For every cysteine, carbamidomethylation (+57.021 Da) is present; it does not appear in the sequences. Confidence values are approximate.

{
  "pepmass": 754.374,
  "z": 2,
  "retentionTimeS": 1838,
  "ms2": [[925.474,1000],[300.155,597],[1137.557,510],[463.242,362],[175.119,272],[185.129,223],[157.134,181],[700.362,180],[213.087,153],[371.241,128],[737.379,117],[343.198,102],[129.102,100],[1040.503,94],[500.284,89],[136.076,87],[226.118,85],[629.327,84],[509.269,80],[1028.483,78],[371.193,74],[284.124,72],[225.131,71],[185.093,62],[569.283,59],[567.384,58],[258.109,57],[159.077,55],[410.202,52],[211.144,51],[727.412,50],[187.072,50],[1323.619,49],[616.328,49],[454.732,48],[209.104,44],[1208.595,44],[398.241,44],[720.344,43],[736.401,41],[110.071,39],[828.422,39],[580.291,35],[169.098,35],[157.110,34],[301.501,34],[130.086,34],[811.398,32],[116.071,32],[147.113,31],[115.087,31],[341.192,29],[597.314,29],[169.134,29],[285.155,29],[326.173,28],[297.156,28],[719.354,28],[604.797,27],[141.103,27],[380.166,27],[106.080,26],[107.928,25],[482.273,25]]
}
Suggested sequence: LADAPDPQAEEPVR (prob. 99%)
PTMs: none | Chemical formula: C64H102N18O24 | Bond coverage: 11 of 13 | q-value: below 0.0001 | Order not shown by the fragments: L1-A2, P12-V13
Fragment matches: 175.119 -> y1, 371.241 -> y3, 500.284 -> y4, 629.327 -> y5, 700.362 -> y6, 828.422 -> y7, 925.474 -> y8, 463.242 -> y8++, 1040.503 -> y9, 1137.557 -> y10, 569.283 -> y10++, 1208.595 -> y11, 604.797 -> y11++, 1323.619 -> y12, 185.129 -> b2, 300.155 -> b3, 371.193 -> b4, 157.110 -> y1-H2O, 482.273 -> y4-H2O, 811.398 -> y7-NH3, 454.732 -> y8-NH3++, 157.134 -> a2, 343.198 -> a4, 141.103 -> internal AP-CO, 159.077 -> internal AD-CO, 169.098 -> internal AP, 185.093 -> internal PD-CO, 187.072 -> internal AD, 213.087 -> internal PD, 226.118 -> internal PQ, 258.109 -> internal ADA, 284.124 -> internal DAP, 297.156 -> internal PQA, 326.173 -> internal EPV

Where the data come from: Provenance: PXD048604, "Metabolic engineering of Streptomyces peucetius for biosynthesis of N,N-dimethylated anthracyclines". Sample from Streptomyces peucetius subsp. caesius. The sample was digested using trypsin. Note that the data were acquired on Q Exactive HF with HCD fragmentation.